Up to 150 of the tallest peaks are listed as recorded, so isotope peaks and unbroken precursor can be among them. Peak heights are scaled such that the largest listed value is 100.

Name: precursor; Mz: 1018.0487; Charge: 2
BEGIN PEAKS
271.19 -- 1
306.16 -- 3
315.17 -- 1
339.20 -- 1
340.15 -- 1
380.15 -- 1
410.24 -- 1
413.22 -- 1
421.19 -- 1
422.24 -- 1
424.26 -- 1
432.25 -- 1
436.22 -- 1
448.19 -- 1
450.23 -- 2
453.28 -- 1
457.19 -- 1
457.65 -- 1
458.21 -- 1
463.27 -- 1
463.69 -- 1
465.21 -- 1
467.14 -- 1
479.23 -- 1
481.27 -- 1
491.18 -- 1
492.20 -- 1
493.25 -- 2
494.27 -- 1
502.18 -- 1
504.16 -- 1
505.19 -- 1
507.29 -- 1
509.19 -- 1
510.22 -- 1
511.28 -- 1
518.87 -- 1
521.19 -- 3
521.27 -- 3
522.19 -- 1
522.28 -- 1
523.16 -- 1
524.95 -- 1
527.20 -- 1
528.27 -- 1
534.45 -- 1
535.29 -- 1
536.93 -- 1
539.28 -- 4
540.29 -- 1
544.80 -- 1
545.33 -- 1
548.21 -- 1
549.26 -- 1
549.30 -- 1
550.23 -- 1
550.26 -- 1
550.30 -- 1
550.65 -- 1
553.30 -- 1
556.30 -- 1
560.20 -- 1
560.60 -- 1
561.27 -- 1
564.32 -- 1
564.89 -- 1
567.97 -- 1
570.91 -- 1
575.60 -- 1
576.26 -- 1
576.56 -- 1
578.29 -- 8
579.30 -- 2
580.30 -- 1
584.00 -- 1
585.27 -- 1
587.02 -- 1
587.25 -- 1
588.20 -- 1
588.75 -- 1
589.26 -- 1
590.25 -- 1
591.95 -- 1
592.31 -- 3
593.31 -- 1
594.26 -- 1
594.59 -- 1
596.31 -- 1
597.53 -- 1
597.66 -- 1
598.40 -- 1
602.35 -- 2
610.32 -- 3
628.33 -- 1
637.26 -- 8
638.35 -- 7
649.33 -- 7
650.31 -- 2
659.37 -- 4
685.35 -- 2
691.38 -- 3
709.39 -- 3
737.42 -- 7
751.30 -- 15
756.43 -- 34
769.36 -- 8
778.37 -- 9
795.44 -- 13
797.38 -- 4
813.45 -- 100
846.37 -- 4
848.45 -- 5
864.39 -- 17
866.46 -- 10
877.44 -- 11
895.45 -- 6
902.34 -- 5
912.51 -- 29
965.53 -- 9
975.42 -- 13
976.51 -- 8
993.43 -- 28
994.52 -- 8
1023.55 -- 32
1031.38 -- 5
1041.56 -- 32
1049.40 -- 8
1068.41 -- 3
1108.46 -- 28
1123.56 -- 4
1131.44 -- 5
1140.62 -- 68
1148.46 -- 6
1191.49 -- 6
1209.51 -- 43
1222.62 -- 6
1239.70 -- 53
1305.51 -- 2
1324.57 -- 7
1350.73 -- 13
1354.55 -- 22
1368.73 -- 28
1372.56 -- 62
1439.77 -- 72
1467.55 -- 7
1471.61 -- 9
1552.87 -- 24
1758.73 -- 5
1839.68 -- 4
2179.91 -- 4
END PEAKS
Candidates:
  EQPQIAEVVEVGPGGIVEGK	almost certain
Mass error: +9.6 ppm; Bonds covered: 13 of 19; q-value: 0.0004; Protein's organism: Clostridioides difficile; Precursor neutral mass: 2034.083 Da
Ion assignments: [(315.17, "y3-H2O"), (339.20, "int. PQI"), (410.24, "int. PQIA"), (424.26, "int. PGGIV"), (432.25, "y4"), (465.21, "b4-H2O"), (539.28, "int. PQIAE"), (540.29, "int. PQIAE 13C"), (545.33, "y5"), (553.30, "int. PGGIVE"), (578.29, "b5-H2O"), (579.30, "b5-H2O 13C"), (580.30, "b5-H2O 13C2"), (596.31, "b5"), (602.35, "y6"), (638.35, "int. PQIAEV"), (649.33, "b6-H2O"), (650.31, "b6-NH3"), (659.37, "y7"), (756.43, "y8"), (778.37, "b7-H2O"), (795.44, "y9-H2O"), (813.45, "y9"), (877.44, "b8-H2O"), (895.45, "b8"), (912.51, "y10"), (976.51, "b9-H2O"), (994.52, "b9"), (1023.55, "y11-H2O"), (1041.56, "y11"), (1123.56, "b10"), (1140.62, "y12"), (1222.62, "b11"), (1239.70, "y13"), (1350.73, "y14-H2O"), (1368.73, "y14"), (1439.77, "y15"), (1552.87, "y16")]

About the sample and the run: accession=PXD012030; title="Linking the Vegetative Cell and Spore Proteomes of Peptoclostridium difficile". Source species: Clostridioides difficile 630. Bead-beating lysis, reduction/alkylation, Lys-C/trypsin digestion, C18 desalting, ZIC-HILIC fractionation into 10 fractions; nanoLC C18 (120 min gradient) on Apex Ultra 7 T FT-ICR, data-dependent MS/MS; 15N metabolic labelling of vegetative cells. Sample conditions: strain: 630; method: 15N metabolic labelling; ZIC-HILIC fractionation; nanoLC FT-ICR MS/MS. Proteins were cut into peptides with trypsin.